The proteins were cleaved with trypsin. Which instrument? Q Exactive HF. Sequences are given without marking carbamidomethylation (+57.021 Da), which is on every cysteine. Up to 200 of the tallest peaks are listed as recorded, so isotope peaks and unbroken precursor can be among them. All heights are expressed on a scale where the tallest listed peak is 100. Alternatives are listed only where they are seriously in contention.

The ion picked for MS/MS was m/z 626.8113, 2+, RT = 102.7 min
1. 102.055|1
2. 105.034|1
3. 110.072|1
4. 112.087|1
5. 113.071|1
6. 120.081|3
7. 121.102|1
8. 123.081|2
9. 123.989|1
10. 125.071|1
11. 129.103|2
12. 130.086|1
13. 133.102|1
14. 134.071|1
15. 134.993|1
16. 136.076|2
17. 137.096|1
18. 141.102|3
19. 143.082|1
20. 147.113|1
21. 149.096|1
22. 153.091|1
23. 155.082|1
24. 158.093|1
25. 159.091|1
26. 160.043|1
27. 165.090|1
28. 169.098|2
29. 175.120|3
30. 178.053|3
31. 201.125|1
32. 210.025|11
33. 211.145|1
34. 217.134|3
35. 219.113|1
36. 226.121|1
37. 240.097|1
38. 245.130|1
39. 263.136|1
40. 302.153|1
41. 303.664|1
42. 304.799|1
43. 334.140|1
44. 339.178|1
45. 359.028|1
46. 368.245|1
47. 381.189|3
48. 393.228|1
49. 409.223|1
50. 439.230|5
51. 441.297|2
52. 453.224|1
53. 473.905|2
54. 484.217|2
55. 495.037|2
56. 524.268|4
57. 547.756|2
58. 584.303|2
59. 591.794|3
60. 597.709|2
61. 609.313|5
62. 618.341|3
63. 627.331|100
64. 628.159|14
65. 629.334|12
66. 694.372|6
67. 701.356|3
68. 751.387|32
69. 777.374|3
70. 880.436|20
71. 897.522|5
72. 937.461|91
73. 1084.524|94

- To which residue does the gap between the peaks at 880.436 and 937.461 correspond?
  A gap of 57.025 fits glycine (G), residue mass 57.021.

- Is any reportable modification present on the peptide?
  None to report.

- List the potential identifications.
  APFGEGAVAFMR
ID confidence: 99%

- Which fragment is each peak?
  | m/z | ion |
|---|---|
| 102.055 | Imm-E |
| 112.087 | Imm-R-NH3 |
| 120.081 | Imm-F |
| 141.102 | a2 |
| 158.093 | y1-NH3 |
| 169.098 | b2 |
| 175.120 | y1 |
| 217.134 | int(PF-CO) |
| 219.113 | int(AF) |
| 245.130 | int(PF) |
| 302.153 | int(PFG) |
| 334.140 | int(FGE) |
| 339.178 | y6-NH3^2+ |
| 453.224 | y3 |
| 484.217 | b5-H2O |
| 524.268 | y4 |
| 694.372 | y6 |
| 751.387 | y7 |
| 880.436 | y8 |
| 937.461 | y9 |
| 1084.524 | y10 |

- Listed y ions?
  y1, y3, y4, y6, y7, y8, y9 and y10.

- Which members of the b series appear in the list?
  b2.

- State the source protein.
  Mitochondrial proton/calcium exchanger protein (CHLRE_15g639150v5, A0A2K3CWS2), residues 435 to 446.